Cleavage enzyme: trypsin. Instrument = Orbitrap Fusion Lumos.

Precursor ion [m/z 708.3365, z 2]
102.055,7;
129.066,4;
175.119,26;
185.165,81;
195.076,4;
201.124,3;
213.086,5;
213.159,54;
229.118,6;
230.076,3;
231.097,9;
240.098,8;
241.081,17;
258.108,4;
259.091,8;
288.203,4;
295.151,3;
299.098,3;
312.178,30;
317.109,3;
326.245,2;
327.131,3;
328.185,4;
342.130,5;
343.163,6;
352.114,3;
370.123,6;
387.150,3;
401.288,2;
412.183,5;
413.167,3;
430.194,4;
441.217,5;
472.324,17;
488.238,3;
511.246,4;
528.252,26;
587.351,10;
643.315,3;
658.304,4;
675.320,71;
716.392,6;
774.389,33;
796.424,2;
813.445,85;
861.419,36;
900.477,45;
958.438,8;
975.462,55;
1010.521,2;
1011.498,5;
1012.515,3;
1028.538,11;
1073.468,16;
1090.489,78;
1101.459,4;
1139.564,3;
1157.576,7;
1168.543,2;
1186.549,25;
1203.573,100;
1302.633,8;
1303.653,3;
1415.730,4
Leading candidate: EEEQSPEDALLR
Confidence: 99%
Mods: none | Formula: C58H94N16O25 | Precursor mass error: +0.6 ppm | Explained intensity: 28% | Bonds covered: 10 of 11 | Measured neutral mass: 1414.658 Da | Stretches of unproven order: none
Annotation:
  102.055 a1
  175.119 y1
  231.097 a2
  241.081 b2-H2O
  259.091 b2
  288.203 y2
  342.130 PED internal
  370.123 b3-H2O
  387.150 EEQ internal
  401.288 y3
  413.167 PEDA internal
  472.324 y4
  587.351 y5
  716.392 y6
  796.424 y7-NH3
  813.445 y7
  900.477 y8
  1010.521 y9-H2O
  1028.538 y9
  1139.564 y10-H2O
  1157.576 y10